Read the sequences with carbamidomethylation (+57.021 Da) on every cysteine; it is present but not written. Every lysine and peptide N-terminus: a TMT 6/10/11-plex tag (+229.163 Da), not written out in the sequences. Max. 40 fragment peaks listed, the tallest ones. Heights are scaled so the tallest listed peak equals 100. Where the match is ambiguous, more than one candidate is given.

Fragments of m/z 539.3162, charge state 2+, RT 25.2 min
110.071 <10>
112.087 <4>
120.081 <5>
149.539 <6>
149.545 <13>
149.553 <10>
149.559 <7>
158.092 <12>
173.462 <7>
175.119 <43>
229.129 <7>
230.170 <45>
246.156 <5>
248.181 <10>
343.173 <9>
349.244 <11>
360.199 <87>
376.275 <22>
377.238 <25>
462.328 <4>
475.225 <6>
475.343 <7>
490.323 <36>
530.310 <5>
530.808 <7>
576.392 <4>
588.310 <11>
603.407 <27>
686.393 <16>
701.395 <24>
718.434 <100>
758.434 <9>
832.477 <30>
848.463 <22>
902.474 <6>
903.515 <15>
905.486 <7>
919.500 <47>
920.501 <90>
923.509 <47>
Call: FLLDNAR [0.99]
Formula: C46[13C]4H81N12[15N]O13; Precursor mass error: -0.3 ppm; Matched intensity: 60%; Cleavages seen: 6 of 6; Neutral mass: 1076.618 Da; Stretches of unproven order: none
Identified fragments: {"y1": 175.119, "y2": 246.156, "y3": 360.199, "y4": 475.225, "y5": 588.310, "y6": 701.395, "b1": 377.238, "b2": 490.323, "b3": 603.407, "b4": 718.434, "b5": 832.477, "b6": 903.515, "y1-NH3": 158.092, "y2-NH3": 229.129, "y3-NH3": 343.173, "a1": 349.244, "a2": 462.328, "precursor-H2O++": 530.310, "precursor-NH3++": 530.808, "Imm-R-NH3": 112.087, "Imm-F": 120.081, "intact tag": 230.170}

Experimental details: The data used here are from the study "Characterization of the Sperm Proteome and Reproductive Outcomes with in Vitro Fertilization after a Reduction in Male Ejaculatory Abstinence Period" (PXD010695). Source species: Homo sapiens. Experimental condition: material: sperm from semen; clinical group: normal. The digest was prepared with trypsin. Note that the data were acquired on Orbitrap Fusion with HCD fragmentation.